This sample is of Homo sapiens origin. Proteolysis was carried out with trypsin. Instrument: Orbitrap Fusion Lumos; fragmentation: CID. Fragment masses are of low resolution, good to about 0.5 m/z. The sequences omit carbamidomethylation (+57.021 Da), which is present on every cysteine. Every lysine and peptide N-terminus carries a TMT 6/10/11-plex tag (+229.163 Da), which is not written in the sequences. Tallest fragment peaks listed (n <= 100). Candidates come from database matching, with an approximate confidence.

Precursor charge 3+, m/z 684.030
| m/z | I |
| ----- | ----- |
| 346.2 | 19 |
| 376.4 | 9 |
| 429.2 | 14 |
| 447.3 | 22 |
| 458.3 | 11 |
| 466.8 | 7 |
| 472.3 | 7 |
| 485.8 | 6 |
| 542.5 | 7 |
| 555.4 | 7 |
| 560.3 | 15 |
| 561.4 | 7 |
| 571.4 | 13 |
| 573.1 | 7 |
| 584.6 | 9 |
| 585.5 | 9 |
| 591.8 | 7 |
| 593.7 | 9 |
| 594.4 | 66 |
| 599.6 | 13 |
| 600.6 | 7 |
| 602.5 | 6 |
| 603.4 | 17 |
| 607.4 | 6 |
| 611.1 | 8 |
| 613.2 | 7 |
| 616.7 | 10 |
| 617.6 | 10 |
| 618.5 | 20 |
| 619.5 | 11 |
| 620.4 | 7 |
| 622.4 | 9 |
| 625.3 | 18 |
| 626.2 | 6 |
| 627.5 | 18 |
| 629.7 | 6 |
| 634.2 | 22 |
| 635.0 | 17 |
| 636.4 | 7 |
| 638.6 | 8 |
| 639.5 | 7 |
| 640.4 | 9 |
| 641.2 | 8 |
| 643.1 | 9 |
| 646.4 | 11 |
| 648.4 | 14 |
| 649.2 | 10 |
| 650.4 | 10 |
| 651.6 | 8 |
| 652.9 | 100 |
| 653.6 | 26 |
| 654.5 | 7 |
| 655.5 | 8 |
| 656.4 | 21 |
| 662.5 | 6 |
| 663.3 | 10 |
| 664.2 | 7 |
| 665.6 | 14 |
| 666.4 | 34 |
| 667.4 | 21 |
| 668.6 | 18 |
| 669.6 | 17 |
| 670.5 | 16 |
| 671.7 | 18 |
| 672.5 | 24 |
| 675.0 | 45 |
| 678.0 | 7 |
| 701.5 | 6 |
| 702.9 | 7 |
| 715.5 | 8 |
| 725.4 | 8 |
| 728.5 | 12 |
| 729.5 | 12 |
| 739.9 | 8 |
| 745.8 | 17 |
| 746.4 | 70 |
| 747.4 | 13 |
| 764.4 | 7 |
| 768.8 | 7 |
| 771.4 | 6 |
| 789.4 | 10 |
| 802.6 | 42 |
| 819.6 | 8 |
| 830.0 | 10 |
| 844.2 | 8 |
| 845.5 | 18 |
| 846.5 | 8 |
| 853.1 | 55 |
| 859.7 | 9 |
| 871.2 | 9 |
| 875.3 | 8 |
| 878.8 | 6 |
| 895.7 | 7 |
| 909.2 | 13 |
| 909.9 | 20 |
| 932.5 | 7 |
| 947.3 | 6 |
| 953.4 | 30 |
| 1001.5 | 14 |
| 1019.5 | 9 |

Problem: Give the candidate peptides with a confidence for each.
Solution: AFELELSWVGELTNGR
Estimated probability: 0.99
Competing matches: none

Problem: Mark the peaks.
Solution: 652.9 b9(2+); 746.4 y7; 594.4 b8-H2O(2+); 853.1 b13(2+); 447.3 y4; 346.2 y3; 845.5 y8; 603.4 b8(2+); 560.3 y5; 747.4 y7 M+1; 616.7 y11(2+); 1019.5 b7; 846.5 y8 M+1; 819.6 b5; 932.5 b6; 561.4 y5 M+1

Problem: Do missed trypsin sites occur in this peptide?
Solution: There are none.

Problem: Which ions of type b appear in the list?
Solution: b5, b6, b7, b8, b9 and b13.